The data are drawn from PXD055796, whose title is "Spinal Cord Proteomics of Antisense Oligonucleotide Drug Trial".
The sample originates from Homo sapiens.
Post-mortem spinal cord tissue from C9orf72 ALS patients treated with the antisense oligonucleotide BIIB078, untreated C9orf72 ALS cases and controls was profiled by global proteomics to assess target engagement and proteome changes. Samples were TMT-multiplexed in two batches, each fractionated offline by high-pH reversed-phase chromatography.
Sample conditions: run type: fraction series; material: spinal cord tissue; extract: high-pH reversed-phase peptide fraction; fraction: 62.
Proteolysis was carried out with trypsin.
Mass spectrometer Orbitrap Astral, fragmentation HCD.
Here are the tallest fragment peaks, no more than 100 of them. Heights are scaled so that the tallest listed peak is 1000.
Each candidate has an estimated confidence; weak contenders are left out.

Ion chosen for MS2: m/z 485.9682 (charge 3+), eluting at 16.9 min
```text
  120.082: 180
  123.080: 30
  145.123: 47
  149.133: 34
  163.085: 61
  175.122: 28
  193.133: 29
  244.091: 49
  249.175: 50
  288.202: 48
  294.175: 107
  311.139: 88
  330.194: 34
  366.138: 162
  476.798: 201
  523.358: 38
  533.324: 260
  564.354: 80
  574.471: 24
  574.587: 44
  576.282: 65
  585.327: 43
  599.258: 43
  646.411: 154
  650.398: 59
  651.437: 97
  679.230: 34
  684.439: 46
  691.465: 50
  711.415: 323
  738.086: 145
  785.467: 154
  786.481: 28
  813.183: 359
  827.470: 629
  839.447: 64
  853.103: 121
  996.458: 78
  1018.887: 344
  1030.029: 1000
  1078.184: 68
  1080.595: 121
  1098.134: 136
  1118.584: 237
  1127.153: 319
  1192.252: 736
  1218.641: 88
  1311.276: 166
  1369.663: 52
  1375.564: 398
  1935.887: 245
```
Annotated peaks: 175.122: y1 +R, 288.202: y2 +L, 564.354: y4 +YL, 711.415: y5 +F, 533.324: b2 +(tmtpro)-LD, 646.411: b3 +I, 120.082: immonium F
Best candidate: (tmtpro)-LDIVFYLLR (0.90)
PTMs: a TMTpro tag on the N-terminus; Elemental formula: C65[13C]7H115N13[15N]2O16; Precursor error: +0.4 ppm; Intensity explained: 13%; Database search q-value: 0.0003; Protein match: 26S proteasome non-ATPase regulatory subunit 6 (PSMD6, Q15008); Position in protein: 138-146; Taxon: Homo sapiens; Measured neutral mass: 1454.883 Da; Residues the ladder does not order: L1-D2, Y6-L7